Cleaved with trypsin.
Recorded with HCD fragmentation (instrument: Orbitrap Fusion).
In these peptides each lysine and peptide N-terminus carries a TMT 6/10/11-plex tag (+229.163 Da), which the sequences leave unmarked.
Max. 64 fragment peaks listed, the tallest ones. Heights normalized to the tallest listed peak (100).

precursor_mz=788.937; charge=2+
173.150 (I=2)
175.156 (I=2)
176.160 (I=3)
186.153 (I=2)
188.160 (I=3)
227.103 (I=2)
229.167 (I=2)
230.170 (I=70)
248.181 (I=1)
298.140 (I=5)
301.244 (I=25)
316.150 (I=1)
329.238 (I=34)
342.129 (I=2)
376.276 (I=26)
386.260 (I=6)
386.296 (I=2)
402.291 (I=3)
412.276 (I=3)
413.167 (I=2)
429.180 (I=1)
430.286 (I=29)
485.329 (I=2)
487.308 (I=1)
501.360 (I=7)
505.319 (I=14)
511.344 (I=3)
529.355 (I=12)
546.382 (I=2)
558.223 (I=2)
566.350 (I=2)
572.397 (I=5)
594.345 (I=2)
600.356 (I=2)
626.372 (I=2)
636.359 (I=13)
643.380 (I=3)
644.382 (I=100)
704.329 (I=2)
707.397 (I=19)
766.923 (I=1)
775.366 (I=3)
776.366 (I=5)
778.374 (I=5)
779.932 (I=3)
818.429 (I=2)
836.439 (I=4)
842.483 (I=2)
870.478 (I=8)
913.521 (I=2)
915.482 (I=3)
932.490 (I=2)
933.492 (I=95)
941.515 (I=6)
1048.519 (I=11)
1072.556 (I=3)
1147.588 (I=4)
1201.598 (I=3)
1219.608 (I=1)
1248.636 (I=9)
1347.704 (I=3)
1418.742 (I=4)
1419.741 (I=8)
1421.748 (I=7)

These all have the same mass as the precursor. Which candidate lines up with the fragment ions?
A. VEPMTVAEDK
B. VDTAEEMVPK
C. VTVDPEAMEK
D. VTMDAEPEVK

Candidate C: VTVDPEAMEK.

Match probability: 99%
Peak annotations: 644.382 = b4+, 933.492 = y6+, 230.170 = cleaved tag, 329.238 = b1+, 430.286 = b2+, 376.276 = y1+, 301.244 = a1+, 707.397 = y4+, 505.319 = y2+, 636.359 = y3+, 529.355 = b3+, 1048.519 = y7+, 1248.636 = y9+, 870.478 = b6+, 501.360 = a3+, 941.515 = b7+, 298.140 = PEA internal, 1147.588 = y8+, 836.439 = y5+, 915.482 = y6-H2O+, 402.291 = a2+, 1072.556 = b8+, 511.344 = b3-H2O+, 412.276 = b2-H2O+, 779.932 = parent-H2O++, 1201.598 = b9+, 842.483 = a6+, 227.103 = PE internal, 558.223 = PEAME internal, 342.129 = DPE internal, 626.372 = b4-H2O+, 413.167 = DPEA internal, 913.521 = a7+, 818.429 = y5-H2O+, 487.308 = y2-H2O+, 316.150 = TVD internal, 429.180 = PEAM internal